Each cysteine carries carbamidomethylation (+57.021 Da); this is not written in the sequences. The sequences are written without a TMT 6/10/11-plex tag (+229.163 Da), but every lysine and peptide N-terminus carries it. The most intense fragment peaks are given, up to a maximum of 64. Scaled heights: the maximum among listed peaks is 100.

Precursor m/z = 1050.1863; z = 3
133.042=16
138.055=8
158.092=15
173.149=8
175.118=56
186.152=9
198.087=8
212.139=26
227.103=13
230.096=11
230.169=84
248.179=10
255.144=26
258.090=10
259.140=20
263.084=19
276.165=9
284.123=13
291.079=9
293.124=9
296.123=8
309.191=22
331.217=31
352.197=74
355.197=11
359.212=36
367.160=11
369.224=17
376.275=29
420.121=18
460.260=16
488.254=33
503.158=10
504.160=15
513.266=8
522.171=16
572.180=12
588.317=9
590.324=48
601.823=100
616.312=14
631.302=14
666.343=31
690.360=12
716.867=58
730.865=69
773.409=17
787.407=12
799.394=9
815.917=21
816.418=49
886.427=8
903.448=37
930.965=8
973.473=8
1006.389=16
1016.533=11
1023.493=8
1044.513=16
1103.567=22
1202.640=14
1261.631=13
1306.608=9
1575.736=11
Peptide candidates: {"EEQGKGDEEIGPCSASLSPEGTGVTR": 0.99}
Modifications: only the fixed ones; Formula: C124[13C]8H216N34[15N]2O50S; Mass error: -0.8 ppm; Observed mass: 3147.537 Da; Order taken from the database: G4-D7, P12-C13, S14-A15, P19-E20, G21-V24
Ion assignments: Imm-C(cam) at 133.042, y1-NH3+ at 158.092, y1+ at 175.118, int PE at 227.103, int PC-CO at 230.096, intact tag at 230.169, int PC at 258.090, y2-NH3+ at 259.140, y2+ at 276.165, int PEG at 284.123, a1+ at 331.217, b1+ at 359.212, a2+ at 460.260, b2+ at 488.254, a3+ at 588.317, y6+ at 590.324, b7++ at 601.823, b3+ at 616.312, b8++ at 666.343, b9++ at 730.865, b10++ at 787.407, y8-NH3+ at 799.394, b11++ at 815.917, y8+ at 816.418, y9-NH3+ at 886.427, y9+ at 903.448, y10+ at 1016.533, b15++ at 1023.493, prec-NH3+++ at 1044.513, y11+ at 1103.567, b7+ at 1202.640, y13+ at 1261.631, y16+ at 1575.736

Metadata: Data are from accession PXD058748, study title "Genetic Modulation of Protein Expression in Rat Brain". The sample is from Rattus norvegicus. Conditions of this sample: material: whole brain. enzyme=trypsin. The mass spectrometer used was Orbitrap Fusion, with HCD as the fragmentation method.